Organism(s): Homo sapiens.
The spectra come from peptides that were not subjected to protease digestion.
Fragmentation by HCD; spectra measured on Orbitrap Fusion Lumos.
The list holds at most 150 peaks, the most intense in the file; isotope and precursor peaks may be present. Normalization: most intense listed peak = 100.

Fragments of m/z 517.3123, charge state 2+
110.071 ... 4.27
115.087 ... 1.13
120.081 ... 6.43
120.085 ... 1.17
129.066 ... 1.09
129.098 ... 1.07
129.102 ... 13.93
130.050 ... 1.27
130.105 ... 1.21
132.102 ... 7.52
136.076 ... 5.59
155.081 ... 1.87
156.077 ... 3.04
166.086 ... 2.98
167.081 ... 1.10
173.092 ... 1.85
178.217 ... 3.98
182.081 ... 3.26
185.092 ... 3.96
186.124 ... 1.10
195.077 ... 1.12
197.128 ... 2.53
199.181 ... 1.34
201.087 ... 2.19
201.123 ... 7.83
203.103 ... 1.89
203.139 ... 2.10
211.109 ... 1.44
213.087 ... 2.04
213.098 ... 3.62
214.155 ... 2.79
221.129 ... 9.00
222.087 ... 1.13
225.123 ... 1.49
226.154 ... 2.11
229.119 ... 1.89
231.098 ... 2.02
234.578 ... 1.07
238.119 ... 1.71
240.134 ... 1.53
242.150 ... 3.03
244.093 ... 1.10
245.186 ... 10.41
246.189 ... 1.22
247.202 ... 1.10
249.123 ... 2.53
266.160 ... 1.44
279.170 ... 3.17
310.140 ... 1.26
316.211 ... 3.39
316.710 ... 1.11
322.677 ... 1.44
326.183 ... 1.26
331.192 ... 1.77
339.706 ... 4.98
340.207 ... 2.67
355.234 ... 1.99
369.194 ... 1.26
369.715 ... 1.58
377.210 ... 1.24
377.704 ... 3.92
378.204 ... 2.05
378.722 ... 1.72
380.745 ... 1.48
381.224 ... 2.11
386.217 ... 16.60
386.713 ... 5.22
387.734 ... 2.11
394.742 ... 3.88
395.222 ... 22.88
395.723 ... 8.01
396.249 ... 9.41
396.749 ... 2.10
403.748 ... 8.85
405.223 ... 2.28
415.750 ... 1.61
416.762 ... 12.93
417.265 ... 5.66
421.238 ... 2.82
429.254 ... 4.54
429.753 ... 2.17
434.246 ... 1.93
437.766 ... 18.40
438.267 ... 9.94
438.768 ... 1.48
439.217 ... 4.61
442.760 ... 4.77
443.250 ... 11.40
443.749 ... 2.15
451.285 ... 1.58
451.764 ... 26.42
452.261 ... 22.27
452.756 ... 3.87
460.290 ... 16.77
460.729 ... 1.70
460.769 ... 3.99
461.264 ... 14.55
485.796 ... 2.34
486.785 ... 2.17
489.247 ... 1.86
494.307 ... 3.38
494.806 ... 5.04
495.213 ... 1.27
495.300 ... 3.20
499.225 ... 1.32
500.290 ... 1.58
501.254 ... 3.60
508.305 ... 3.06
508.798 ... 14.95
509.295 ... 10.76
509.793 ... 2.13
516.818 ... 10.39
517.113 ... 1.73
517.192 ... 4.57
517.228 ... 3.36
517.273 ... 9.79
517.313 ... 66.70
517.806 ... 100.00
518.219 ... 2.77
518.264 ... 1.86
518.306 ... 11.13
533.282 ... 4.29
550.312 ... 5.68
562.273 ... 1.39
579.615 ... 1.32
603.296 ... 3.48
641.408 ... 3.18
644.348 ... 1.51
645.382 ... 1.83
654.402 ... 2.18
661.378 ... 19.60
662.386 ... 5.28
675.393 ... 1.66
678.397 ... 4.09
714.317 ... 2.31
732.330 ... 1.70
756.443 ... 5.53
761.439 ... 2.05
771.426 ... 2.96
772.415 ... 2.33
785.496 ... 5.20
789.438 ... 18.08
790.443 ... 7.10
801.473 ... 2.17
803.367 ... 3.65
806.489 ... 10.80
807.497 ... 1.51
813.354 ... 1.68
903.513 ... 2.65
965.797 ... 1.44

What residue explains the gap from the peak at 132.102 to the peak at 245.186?
The peaks are 113.084 apart, matching leucine or isoleucine (L/I) with residue mass 113.084.

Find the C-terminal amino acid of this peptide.
L/I, leucine or isoleucine.

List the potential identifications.
TFRQKQLL, high, 98%

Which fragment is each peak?
m/z 120.08: immonium F
m/z 132.10: y1
m/z 221.13: a2
m/z 245.19: y2
m/z 246.19: y2 M+1
m/z 249.12: b2
m/z 322.68: b5-NH3^2
m/z 331.19: b5^2
m/z 355.23: y3-H2O
m/z 386.22: b6-H2O^2
m/z 395.22: b6^2
m/z 395.72: b6^2 M+1
m/z 405.22: b3
m/z 442.76: b7-H2O^2
m/z 443.25: b7-NH3^2
m/z 443.75: b7-NH3^2 M+1
m/z 451.76: b7^2
m/z 508.31: p-H2O^2
m/z 508.80: p-NH3^2
m/z 509.30: p-NH3^2 M+1
m/z 509.79: p-NH3^2 M+2
m/z 517.31: p^2
m/z 533.28: b4
m/z 644.35: b5-NH3
m/z 661.38: b5
m/z 662.39: b5 M+1
m/z 761.44: a6
m/z 771.43: b6-H2O
m/z 772.42: b6-NH3
m/z 785.50: y6
m/z 789.44: b6
m/z 790.44: b6 M+1

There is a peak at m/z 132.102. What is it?
m/z 132.102 corresponds to y1, i.e. the last residue (L), charge 1+.

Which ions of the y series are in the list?
y1, y2 and y6.